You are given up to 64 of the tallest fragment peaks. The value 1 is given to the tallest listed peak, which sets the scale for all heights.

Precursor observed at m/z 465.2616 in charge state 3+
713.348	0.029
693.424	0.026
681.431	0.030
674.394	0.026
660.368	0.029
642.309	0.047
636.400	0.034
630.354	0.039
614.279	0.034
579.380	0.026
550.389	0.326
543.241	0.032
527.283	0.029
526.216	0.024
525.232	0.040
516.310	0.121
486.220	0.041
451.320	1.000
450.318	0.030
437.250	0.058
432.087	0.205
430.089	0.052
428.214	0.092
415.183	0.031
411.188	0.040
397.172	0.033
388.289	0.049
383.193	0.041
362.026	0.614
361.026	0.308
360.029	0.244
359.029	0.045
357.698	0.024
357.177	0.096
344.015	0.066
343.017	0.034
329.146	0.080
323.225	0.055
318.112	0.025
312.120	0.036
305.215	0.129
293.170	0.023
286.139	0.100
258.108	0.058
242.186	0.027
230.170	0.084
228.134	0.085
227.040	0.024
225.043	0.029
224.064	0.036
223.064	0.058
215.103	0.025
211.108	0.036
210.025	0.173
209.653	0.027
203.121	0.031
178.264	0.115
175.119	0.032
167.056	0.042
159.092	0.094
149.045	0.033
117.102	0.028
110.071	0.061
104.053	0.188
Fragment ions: {"451.320": "y1", "550.389": "y2", "681.431": "y3", "228.134": "b2", "357.177": "b3", "428.214": "b4", "527.283": "b5", "642.309": "b6", "713.348": "b7", "211.108": "b2-NH3", "411.188": "b4-NH3", "286.139": "internal-AVD", "318.112": "internal-DAM", "329.146": "internal-QEA", "415.183": "internal-EAVD", "104.053": "immonium M", "305.215": "intact tag"}
Call: VQEAVDAMVK(+304.21)
Probability correct: 99%
PTMs: a TMTpro tag on K10
Molecular formula: C54[13C]7H105N13[15N]2O19S
Error: +1.6 ppm
Cleavages seen: 8 of 9
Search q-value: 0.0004
Species: Mus musculus
Precursor neutral mass: 1392.763 Da
Order not shown by the fragments: V1-Q2

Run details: Origin (species): Mus musculus. Experimental condition: material: heart. Proteins were cut into peptides with trypsin. The peptide ions were fragmented by HCD; the mass spectrometer was Orbitrap Fusion Lumos.